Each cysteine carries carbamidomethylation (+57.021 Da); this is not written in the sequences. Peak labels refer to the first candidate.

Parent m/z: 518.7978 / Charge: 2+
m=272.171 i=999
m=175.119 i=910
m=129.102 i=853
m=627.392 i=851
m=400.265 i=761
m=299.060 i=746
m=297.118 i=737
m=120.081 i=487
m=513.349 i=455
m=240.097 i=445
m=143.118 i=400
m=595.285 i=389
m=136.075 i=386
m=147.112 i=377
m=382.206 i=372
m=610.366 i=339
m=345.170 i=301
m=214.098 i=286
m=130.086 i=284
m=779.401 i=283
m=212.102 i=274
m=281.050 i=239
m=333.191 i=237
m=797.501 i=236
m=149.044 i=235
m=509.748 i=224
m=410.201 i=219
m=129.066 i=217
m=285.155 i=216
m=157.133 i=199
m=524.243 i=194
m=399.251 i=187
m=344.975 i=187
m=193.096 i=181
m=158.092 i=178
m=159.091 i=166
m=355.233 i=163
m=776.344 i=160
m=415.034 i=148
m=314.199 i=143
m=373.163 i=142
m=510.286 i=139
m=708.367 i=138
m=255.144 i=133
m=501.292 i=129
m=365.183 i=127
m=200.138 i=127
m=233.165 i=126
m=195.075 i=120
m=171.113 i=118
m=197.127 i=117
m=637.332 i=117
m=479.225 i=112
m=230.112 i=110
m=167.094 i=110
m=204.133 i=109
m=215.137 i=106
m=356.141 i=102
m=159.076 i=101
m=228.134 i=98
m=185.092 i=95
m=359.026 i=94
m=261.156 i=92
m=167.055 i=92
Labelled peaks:
internal GL-CO	143.118
y1-NH3	158.092
internal GL	171.113
y1	175.119
internal LN-CO	200.138
a2	212.102
internal LN	228.134
b2	240.097
y2-NH3	255.144
y2	272.171
internal GLN	285.155
b3	297.118
y5++	314.199
a4	382.206
y7++	399.251
y3	400.265
b4	410.201
precursor-NH3++	510.286
y4	513.349
b5	524.243
y5-NH3	610.366
y5	627.392
b6	637.332
y7	797.501
First choice: (-17.03)-QQGLNIKPR
Probability correct: 99%
Modified residues: cyclisation to pyroglutamate on the N-terminus | Chemical formula: C45H77N15O13 | Monoisotopic mass: 1035.5825 Da | Precursor mass error: -1.4 ppm | Backbone bonds with an ion: 7 of 8 | Observed mass: 1035.581 Da

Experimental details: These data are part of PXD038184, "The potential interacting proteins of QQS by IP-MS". The sample material stems from Arabidopsis thaliana. Sample details: material: anthers; time: flower stage 12-15; extract: immunoprecipitate. The peptides result from digestion with trypsin. Instrument and fragmentation method: LTQ, HCD.